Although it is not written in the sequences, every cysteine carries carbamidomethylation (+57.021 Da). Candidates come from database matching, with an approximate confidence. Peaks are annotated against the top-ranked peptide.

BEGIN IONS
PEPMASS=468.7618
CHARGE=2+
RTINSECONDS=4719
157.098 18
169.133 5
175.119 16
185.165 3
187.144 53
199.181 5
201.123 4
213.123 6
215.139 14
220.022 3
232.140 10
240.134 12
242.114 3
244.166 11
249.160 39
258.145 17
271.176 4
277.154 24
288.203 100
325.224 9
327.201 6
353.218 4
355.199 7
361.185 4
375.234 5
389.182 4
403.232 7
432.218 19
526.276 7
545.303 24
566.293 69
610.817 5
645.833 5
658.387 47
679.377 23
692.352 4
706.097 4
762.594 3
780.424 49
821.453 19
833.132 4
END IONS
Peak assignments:
* 175.119 = y1 +R
* 288.203 = y2 +I
* 403.232 = y3 +D
* 566.293 = y4 +Y
* 679.377 = y5 +I
* 780.424 = y6 +T
* 157.098 = b2 +GV
* 258.145 = b3 +T
* 271.176 = y2-NH3
* 240.134 = b3-H2O
* 353.218 = b4-H2O
* 187.144 = internal-TI-CO
* 201.123 = internal-VT
* 215.139 = internal-TI
Suggested sequence: GVTIYDIR (0.99)
Formula: C42H69N11O13
Precursor error: +1.5 ppm
Explained intensity: 58%
Bonds covered: 6 of 7
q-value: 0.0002
Organism: Aquifex aeolicus
Order not shown by the fragments: G1-V2
Likely also present: IYLLAEGR/2 at m/z 467.77, with y2 232.140, b2 277.154, y3 361.185, y4 432.218, y5 545.303, y6 658.387, y7 821.453

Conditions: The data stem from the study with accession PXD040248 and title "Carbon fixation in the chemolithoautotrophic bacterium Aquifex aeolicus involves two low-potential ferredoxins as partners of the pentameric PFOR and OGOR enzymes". The sample material stems from Aquifex aeolicus. Sample details: strain: VF5; material: cells; medium: SME mineral medium with H2/CO2 and thiosulfate; time: late exponential phase; extract: soluble fraction. enzyme=trypsin. Run on Q Exactive, fragmented with HCD.